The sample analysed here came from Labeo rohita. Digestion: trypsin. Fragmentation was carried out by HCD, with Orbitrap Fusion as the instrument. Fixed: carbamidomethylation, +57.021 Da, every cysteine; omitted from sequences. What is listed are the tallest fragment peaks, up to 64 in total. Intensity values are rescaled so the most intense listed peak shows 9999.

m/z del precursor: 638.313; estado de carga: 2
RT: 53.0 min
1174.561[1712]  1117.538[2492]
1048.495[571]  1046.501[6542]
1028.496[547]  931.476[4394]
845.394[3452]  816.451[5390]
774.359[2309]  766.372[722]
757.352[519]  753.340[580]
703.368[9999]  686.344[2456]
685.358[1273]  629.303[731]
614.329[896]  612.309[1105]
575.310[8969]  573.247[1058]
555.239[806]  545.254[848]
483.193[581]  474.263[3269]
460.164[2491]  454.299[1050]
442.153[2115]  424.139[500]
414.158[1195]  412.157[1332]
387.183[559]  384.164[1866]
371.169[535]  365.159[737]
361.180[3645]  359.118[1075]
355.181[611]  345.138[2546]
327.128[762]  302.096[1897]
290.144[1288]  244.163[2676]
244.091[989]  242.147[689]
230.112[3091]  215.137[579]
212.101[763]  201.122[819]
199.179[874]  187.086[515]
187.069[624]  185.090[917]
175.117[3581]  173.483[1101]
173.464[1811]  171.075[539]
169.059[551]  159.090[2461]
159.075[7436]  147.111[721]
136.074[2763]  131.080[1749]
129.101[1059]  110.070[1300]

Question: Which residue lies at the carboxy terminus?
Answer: R = arginine.

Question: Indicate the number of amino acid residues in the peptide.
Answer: A total of 12 residues.

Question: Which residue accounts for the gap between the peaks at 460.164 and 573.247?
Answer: The observed gap, 113.083, agrees with the residue mass of leucine or isoleucine (L/I), 113.084.

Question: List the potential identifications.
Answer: {"TGADDLQTLADR": "confident, 99%"}

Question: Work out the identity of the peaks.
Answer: 175.117 is y1 | 290.144 is y2 | 361.180 is y3 | 474.263 is y4 | 575.310 is y5 | 703.368 is y6 | 816.451 is y7 | 931.476 is y8 | 1046.501 is y9 | 1117.538 is y10 | 1174.561 is y11 | 159.075 is b2 | 230.112 is b3 | 345.138 is b4 | 460.164 is b5 | 573.247 is b6 | 685.358 is y6-H2O | 686.344 is y6-NH3 | 1028.496 is y9-H2O | 212.101 is b3-H2O | 327.128 is b4-H2O | 442.153 is b5-H2O | 555.239 is b6-H2O | 131.080 is a2 | 545.254 is a6 | 629.303 is precursor-H2O^2+ | 187.069 is int AD | 215.137 is int TL | 242.147 is int LQ | 244.091 is int GAD | 302.096 is int ADD | 359.118 is int GADD

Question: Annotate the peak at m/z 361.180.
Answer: For m/z 361.180, the assignment is y3: the last 3 residues (ADR), charge 1+.

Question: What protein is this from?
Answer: 3'(2'),5'-bisphosphate nucleotidase 1 (H4Q32_014517, A0ABQ8LM84), residues 41 to 52; it is shared, with other genes numbering 1.

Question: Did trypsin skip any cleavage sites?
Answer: There are none.

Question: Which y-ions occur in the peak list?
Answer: y1, y2, y3, y4, y5, y6, y7, y8, y9, y10 and y11.